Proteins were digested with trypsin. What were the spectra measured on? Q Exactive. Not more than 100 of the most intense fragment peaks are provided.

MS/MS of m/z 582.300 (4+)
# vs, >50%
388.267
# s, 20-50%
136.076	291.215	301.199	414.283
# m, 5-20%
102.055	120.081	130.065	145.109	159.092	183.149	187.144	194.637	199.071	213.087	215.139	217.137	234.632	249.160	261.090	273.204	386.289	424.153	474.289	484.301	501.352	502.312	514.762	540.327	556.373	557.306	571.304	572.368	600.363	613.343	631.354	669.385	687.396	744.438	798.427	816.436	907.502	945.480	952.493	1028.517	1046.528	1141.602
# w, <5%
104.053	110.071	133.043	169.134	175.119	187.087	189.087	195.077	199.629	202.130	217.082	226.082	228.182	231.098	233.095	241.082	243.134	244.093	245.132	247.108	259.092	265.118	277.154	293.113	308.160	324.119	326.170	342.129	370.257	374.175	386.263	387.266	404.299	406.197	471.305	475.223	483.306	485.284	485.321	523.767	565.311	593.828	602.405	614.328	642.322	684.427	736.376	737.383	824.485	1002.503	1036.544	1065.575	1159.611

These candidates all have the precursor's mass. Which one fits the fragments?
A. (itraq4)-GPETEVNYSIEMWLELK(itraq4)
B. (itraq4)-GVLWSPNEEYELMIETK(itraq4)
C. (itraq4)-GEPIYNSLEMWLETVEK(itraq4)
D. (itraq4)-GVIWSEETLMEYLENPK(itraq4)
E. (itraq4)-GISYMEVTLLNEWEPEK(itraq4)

D; (itraq4)-GVIWSEETLMEYLENPK(itraq4). b and y ions that find a matching peak: 3 for A, 6 for B, 2 for C, 17 for D and 3 for E.

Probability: 99%
Peak identities:
* 102.055 = imm. E
* 104.053 = imm. M
* 136.076 = imm. Y
* 145.109 = whole tag
* 159.092 = imm. W
* 187.144 = internal TL-CO
* 189.087 = internal SE-CO
* 194.637 = y2++
* 199.071 = internal SE-H2O
* 202.130 = b1
* 213.087 = internal ET-H2O
* 215.139 = internal TL
* 217.082 = internal SE
* 217.137 = internal LM-CO
* 226.082 = internal EN-H2O
* 231.098 = internal ET
* 233.095 = internal ME-CO
* 241.082 = internal EE-H2O
* 243.134 = internal LE
* 244.093 = internal EN
* 245.132 = internal LM
* 249.160 = internal YL-CO
* 259.092 = internal EE
* 261.090 = internal ME
* 265.118 = internal EY-CO
* 273.204 = a2
* 277.154 = internal YL
* 291.215 = y1
* 293.113 = internal EY
* 301.199 = b2
* 370.257 = y2-H2O
* 374.175 = internal LME
* 386.289 = a3
* 388.267 = y2
* 406.197 = internal EYL
* 414.283 = b3
* 424.153 = internal MEY
* 475.223 = internal ETLM
* 484.301 = y3-H2O
* 485.284 = y3-NH3
* 502.312 = y3
* 572.368 = a4
* 600.363 = b4
* 613.343 = y4-H2O
* 614.328 = y4-NH3
* 631.354 = y4
* 669.385 = b5-H2O
* 687.396 = b5
* 744.438 = y5
* 798.427 = b6-H2O
* 816.436 = b6
* 907.502 = y6
* 945.480 = b7
* 1028.517 = b8-H2O
* 1036.544 = y7
* 1046.528 = b8
* 1141.602 = b9-H2O
* 1159.611 = b9